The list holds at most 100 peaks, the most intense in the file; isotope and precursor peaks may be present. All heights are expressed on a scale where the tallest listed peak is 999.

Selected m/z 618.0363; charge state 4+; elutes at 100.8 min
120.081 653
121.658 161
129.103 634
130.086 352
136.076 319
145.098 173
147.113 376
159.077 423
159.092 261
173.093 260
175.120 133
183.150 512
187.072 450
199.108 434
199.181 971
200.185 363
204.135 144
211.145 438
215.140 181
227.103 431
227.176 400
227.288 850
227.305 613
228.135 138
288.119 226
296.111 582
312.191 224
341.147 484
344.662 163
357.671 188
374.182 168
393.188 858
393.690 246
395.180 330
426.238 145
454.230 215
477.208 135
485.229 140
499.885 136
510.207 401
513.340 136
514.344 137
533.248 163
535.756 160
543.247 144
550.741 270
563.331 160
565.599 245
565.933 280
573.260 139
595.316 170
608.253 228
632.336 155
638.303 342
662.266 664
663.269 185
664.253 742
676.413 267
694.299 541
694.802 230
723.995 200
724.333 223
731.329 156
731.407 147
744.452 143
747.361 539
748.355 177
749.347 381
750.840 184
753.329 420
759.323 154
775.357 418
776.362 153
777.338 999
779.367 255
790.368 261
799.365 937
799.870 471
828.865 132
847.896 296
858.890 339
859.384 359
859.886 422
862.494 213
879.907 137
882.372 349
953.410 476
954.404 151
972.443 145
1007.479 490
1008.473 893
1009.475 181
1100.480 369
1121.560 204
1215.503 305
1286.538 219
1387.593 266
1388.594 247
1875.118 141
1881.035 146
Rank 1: DAIPENLPPLTADFAEDKDVC(mmts)K plus a sodium ion in place of a proton (+21.982 Da), site not determined (probable)
Protein match: Albumin (ALB, P02769) | Position in protein: 319-340 | Taxon: Bos taurus | Observed mass: 2468.116 Da
Peak assignments:
y(1): 147.113
y(2): 296.111
y(3): 395.180
y(4): 510.207
y(5): 638.303
y(6): 753.329
y(7): 882.372
y(8): 953.410
y(8)(2+): 477.208
y(9): 1100.480
y(9)(2+): 550.741
y(10): 1215.503
y(10)(2+): 608.253
y(11): 1286.538
y(12): 1387.593
y(12)(2+): 694.299
y(13)(2+): 750.840
y(14)(2+): 799.365
y(14)(3+): 533.248
y(15)(2+): 847.896
y(15)(3+): 565.599
y(19)(3+): 723.995
b(2): 187.072
b(7): 775.357
y(1)-H2O: 129.103
y(1)-NH3: 130.086
y(14)-H2O(2+): 790.368
a(2): 159.077
int. TAD: 288.119
int. PLT: 312.191
immonium F: 120.081
y(15)(3+) iso1: 565.933
y(12)(2+) iso1: 694.802
y(19)(3+) iso1: 724.333
b(7) iso1: 776.362
y(14)(2+) iso1: 799.870
y(12) iso1: 1388.594

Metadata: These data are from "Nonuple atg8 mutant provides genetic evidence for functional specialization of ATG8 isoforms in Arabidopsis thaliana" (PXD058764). Species of origin: Arabidopsis thaliana. Sample conditions: strain: Col-0; material: seedlings, 7-day-old; extract: streptavidin pull-down of biotinylated proteins, on-bead trypsin digest. Digestion was done with trypsin. Instrument = Orbitrap Exploris 480; fragmentation = HCD.